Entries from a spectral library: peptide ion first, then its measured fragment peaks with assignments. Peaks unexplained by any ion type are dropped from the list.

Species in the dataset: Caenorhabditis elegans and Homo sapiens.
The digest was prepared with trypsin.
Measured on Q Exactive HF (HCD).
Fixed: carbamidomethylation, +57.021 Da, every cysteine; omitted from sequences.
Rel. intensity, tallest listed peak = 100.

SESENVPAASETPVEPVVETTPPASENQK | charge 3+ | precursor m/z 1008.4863
217.083	9 = b2;
229.120	5 = internal-VE;
240.135	5 = internal-PAA;
296.197	5 = internal-PVV;
326.172	11 = internal-PVE;
331.125	8 = internal-SEN;
389.214	5 = y3;
425.241	7 = internal-VEPV;
430.193	6 = internal-SENV;
435.721	16 = y8++;
456.207	7 = internal-PAASE;
529.190	4 = b5-H2O;
547.202	5 = b5;
605.288	10 = y5;
628.256	11 = b6-H2O;
629.246	9 = b6-NH3;
646.269	26 = b6;
676.334	3 = y6;
773.373	13 = y7;
852.426	6 = y8-H2O;
853.410	5 = y8-NH3;
870.433	100 = y8;
885.398	5 = b9;
971.466	12 = y9;
1072.520	12 = y10;
1201.577	16 = y11;
1202.538	7 = b12;
1300.637	10 = y12;
1496.771	14 = y14;
1527.662	4 = b15
Confidence in the match: confident

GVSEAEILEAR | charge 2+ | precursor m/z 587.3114
84.045	4 = imm. E-H2O;
86.097	34 = imm. L/I;
102.056	7 = imm. E;
129.102	100 = a2;
157.097	41 = b2;
158.092	3 = y1-NH3;
169.098	5 = internal-VS-H2O;
173.093	5 = internal-EA-CO;
175.119	19 = y1;
187.108	5 = internal-VS;
189.087	27 = internal-SE-CO;
199.072	8 = internal-SE-H2O;
201.087	12 = internal-EA;
215.139	5 = internal-EI-CO;
217.082	38 = internal-SE;
226.119	15 = b3-H2O;
229.131	4 = y2-NH3;
243.134	5 = internal-EI;
244.129	10 = b3;
246.157	38 = y2;
270.108	5 = internal-SEA-H2O;
288.119	14 = internal-SEA;
314.171	6 = internal-AEI;
330.128	3 = internal-EAE;
355.161	7 = b4-H2O;
375.199	16 = y3;
417.162	9 = internal-SEAE;
488.284	34 = y4;
601.367	35 = y5;
712.400	4 = y6-H2O;
730.412	38 = y6;
801.449	61 = y7;
930.488	14 = y8;
1017.523	42 = y9
Confidence in the match: confident

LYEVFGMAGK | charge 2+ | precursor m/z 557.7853
84.045	8 = imm. E-H2O;
84.081	9 = imm. K-NH3;
86.097	100 = imm. L/I;
102.055	5 = imm. E;
104.053	3 = imm. M;
120.081	21 = imm. F;
129.102	19 = y1-H2O;
130.087	10 = y1-NH3;
136.076	67 = imm. Y;
147.113	15 = y1;
186.123	5 = y2-H2O;
201.123	7 = internal-EV-CO;
204.135	12 = y2;
229.118	4 = internal-EV;
249.160	50 = a2;
265.119	5 = internal-YE-CO;
275.172	14 = y3;
277.155	13 = b2;
293.113	7 = internal-YE;
336.138	4 = internal-FGM;
376.184	4 = internal-EVF;
406.206	9 = y4;
463.235	11 = y5;
610.302	14 = y6;
709.375	7 = y7;
820.400	4 = y8-H2O;
838.411	10 = y8;
1001.474	5 = y9
Confidence in the match: confident

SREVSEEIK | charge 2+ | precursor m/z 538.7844
84.045	7 = imm. E-H2O;
84.081	32 = imm. K-NH3;
86.097	67 = imm. L/I;
101.108	6 = imm. K;
102.056	18 = imm. E;
112.087	14 = imm. R-NH3;
129.103	65 = y1-H2O;
130.087	45 = y1-NH3;
147.113	100 = y1;
227.115	6 = b2-NH3;
242.186	10 = y2-H2O;
260.197	92 = y2;
472.252	4 = b4;
688.326	20 = b6;
789.374	17 = a7;
817.370	56 = b7;
902.461	7 = a8;
930.462	7 = b8
Confidence in the match: confident